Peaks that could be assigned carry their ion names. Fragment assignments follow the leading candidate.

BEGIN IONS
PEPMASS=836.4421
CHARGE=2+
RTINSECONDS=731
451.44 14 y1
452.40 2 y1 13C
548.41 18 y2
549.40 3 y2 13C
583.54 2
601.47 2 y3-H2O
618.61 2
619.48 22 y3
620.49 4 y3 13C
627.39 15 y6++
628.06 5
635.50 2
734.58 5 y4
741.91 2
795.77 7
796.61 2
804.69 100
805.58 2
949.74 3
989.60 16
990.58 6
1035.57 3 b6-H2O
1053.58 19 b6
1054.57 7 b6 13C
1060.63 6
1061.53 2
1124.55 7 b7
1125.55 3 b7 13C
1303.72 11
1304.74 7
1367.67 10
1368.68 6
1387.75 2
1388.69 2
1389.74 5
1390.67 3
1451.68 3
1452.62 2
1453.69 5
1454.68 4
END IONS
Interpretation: (+42.01)-M(+15.99)NDSK(+304.21)DAPK(+304.21)
Probability correct: 99%
Mods: acetylation on the N-terminus, oxidation on M1, an iTRAQ 8-plex tag on K5 and an iTRAQ 8-plex tag on K9
Molecular formula: C56[13C]14H118N18[15N]2O24S
Precursor mass error: -3.7 ppm
Intensity explained: 36%
Backbone bonds with an ion: 5 of 8
Neutral mass: 1670.870 Da
Residues whose order the peaks leave open: M1-D3, S4-K5

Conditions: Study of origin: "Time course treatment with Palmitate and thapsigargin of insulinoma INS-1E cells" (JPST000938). The material is from Rattus rattus. Experimental condition: material: INS-1E insulinoma cells; strain: INS-1E. Digestion enzyme: trypsin. Spectra from LTQ Orbitrap Velos, fragmentation method CID. Low-resolution MS/MS; allow 0.5 m/z on fragment masses.